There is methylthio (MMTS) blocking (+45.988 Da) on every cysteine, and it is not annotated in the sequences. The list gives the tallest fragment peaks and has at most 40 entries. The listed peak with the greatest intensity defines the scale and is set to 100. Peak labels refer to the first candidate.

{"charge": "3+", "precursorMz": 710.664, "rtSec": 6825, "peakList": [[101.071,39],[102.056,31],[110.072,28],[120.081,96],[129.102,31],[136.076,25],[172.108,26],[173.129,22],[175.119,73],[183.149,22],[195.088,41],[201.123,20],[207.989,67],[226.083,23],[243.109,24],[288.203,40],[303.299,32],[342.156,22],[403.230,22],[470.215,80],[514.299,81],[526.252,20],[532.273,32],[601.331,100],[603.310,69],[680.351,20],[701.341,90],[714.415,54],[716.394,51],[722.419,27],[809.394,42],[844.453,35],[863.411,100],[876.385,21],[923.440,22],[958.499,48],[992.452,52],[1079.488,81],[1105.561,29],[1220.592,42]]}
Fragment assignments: [(101.071, "imm Q"), (102.056, "imm E"), (110.072, "imm H"), (120.081, "imm F"), (173.129, "internal LS-CO"), (175.119, "y1"), (195.088, "b2"), (201.123, "internal LS"), (243.109, "internal NQ"), (288.203, "y2"), (342.156, "b3"), (470.215, "b4"), (514.299, "y4"), (526.252, "b9++"), (601.331, "y5"), (680.351, "b6"), (714.415, "y6"), (809.394, "b7"), (863.411, "y7"), (923.440, "b8"), (992.452, "y8"), (1079.488, "y9")]
What it could be:
1. GHFQPLENQSECLSPELR 99%
Modified residues: only the fixed ones
Monoisotopic mass: 2128.9670 Da
Matched intensity: 61%
Cleavages seen: 14 of 17

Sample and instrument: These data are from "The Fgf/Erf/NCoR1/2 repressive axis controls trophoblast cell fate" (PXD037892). organism=Mus musculus. Recorded for this sample: strain: TSGFP trophoblast stem cell line; material: trophoblast stem cells; genotype: Tbl1x-3xFlag overexpression; treatment: PD0325901; dose: 3 µM; extract: anti-FLAG co-immunoprecipitation of nuclear extract, on-bead digest; method: Q Exactive HF. Digestion protease: trypsin. The spectra were recorded with HCD fragmentation.